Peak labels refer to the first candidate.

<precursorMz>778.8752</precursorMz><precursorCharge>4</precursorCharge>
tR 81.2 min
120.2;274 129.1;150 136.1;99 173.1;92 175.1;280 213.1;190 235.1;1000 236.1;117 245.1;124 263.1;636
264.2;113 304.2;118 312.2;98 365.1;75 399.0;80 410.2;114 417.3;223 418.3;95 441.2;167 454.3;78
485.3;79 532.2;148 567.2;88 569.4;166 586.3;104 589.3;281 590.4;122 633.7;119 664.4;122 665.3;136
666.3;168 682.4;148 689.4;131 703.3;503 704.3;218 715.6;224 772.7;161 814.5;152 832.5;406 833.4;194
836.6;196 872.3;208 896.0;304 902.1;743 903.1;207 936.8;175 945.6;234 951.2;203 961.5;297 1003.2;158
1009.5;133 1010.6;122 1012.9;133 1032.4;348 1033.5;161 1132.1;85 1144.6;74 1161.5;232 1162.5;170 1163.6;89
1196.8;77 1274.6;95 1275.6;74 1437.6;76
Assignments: [(175.1, "y(1) +R"), (304.2, "y(2) +E"), (417.3, "y(3) +L"), (532.2, "y(4) +D"), (589.3, "y(5) +G"), (703.3, "y(6) +N"), (832.5, "y(7) +E"), (961.5, "y(8) +E"), (1032.4, "y(9) +A"), (1161.5, "y(10) +E"), (1274.6, "y(11) +L"), (1437.6, "y(12) +Y"), (902.1, "y(23)³⁺"), (263.1, "b(2) +DF"), (410.2, "b(3) +F"), (1144.6, "y(10)-NH3"), (245.1, "b(2)-H2O"), (235.1, "a(2)"), (1132.1, "y(19)²⁺ or b(19)-H2O²⁺"), (120.2, "immonium F"), (136.1, "immonium Y"), (590.4, "y(5) iso1"), (704.3, "y(6) iso1"), (833.4, "y(7) iso1"), (1033.5, "y(9) iso1"), (1162.5, "y(10) iso1"), (1275.6, "y(11) iso1")]
Proposed peptide: DFFPDVEKLQAQKEYLEAEENGDLER 0.99
PTMs: none | Theoretical neutral mass: 3111.4673 Da | Mass error: +1.4 ppm | Share of listed intensity explained: 57% | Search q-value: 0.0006 | Order not shown by the fragments: D1-F2, P4-E14

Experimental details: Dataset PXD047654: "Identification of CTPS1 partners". Biological source: Homo sapiens. Conditions of this sample: strain: HEK293T; material: cells; extract: GFP-Trap immunoprecipitate, on-bead tryptic digest. Proteolytic enzyme: trypsin. Instrument: Orbitrap Fusion (fragmentation by HCD). Fragment masses are of low resolution, good to about 0.5 m/z.